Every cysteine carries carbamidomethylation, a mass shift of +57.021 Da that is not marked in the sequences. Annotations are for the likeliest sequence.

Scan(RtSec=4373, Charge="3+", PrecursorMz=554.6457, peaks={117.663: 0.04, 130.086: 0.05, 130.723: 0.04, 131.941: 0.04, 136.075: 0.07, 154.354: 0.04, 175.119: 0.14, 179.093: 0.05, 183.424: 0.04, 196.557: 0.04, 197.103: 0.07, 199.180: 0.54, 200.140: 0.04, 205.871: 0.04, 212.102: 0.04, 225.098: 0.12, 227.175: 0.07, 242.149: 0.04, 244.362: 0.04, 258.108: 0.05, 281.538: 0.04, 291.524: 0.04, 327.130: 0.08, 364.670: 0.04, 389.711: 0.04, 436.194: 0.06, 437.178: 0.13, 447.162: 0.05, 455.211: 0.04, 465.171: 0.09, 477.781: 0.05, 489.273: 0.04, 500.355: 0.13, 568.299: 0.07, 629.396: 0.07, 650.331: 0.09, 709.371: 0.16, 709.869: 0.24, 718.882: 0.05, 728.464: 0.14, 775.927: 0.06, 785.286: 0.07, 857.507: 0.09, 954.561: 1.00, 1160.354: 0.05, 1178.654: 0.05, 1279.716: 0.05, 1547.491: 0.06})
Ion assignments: 175.12 y1 | 500.36 y4 | 629.40 y5 | 728.46 y6 | 857.51 y7 | 954.56 y8 | 477.78 y8++ | 1178.65 y10 | 227.18 b2 | 709.37 y12-H2O++ | 709.87 y12-NH3++ | 199.18 a2 | 197.10 int(SH-CO) | 225.10 int(SH) | 242.15 int(IQ) | 258.11 int(QE) | 455.21 int(PEVE) | 568.30 int(PEVEL)
First choice: LIQESHPEVELIVR
Assignment confidence: confident, 99%
Mods: none; Formula: C74H124N20O23; Theoretical neutral mass: 1660.9148 Da; Protein: Spectrin alpha chain, non-erythrocytic 1 (SPTAN1, A0A671Y1K4); Taxon: Sparus aurata; Observed mass: 1660.915 Da; Order not shown by the fragments: Q3-E4, S5-H6, L11-V13

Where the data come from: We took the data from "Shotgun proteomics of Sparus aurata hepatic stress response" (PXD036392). The origin of the sample is Sparus aurata. enzyme=trypsin. Data acquired on Q Exactive.